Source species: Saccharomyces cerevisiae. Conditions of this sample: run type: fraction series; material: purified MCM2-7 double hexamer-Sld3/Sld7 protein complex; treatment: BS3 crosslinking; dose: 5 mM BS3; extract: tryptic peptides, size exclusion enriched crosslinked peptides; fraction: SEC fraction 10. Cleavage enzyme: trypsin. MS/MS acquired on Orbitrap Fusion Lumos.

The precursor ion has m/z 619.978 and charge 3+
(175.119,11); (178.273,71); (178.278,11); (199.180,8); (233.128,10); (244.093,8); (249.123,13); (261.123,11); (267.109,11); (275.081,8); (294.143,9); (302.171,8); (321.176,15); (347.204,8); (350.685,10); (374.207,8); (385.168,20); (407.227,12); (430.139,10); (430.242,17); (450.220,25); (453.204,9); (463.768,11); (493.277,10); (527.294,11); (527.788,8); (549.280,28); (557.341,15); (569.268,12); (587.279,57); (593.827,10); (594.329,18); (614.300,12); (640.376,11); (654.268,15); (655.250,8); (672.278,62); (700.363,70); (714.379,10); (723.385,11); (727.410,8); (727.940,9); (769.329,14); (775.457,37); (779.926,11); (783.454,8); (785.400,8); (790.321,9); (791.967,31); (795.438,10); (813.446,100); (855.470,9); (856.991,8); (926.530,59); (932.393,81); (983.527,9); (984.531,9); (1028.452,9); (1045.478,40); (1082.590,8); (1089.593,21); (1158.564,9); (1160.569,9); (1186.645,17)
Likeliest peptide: KNC[+57.0215]GPDPYIIIHESSK (almost certain, 99%)
Mods: carbamidomethylation on C3
Theoretical neutral mass: 1856.9091 Da
Explained intensity: 63%
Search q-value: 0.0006
Source protein: Minichromosome maintenance protein 5 (MCM5, P29496)
Location: 234-249
Species: Saccharomyces cerevisiae
Precursor neutral mass: 1856.912 Da
Residues whose order the peaks leave open: K1-D6, S14-K16
Ion assignments:
m/z 321.176: y3
m/z 450.220: y4
m/z 587.279: y5
m/z 294.143: y5++
m/z 700.363: y6
m/z 350.685: y6++
m/z 813.446: y7
m/z 407.227: y7++
m/z 926.530: y8
m/z 463.768: y8++
m/z 1089.593: y9
m/z 1186.645: y10
m/z 593.827: y10++
m/z 672.278: b6
m/z 769.329: b7
m/z 385.168: b7++
m/z 932.393: b8
m/z 1045.478: b9
m/z 1158.564: b10
m/z 569.268: y5-H2O
m/z 795.438: y7-H2O
m/z 654.268: b6-H2O
m/z 655.250: b6-NH3
m/z 1028.452: b9-NH3
m/z 614.300: prec-NH3+++
m/z 233.128: int PY-CO
m/z 261.123: int PY
m/z 267.109: int HE
m/z 275.081: int NC[+57.0215]
m/z 374.207: int PYI
m/z 430.139: int C[+57.0215]GPD
m/z 493.277: int IIHE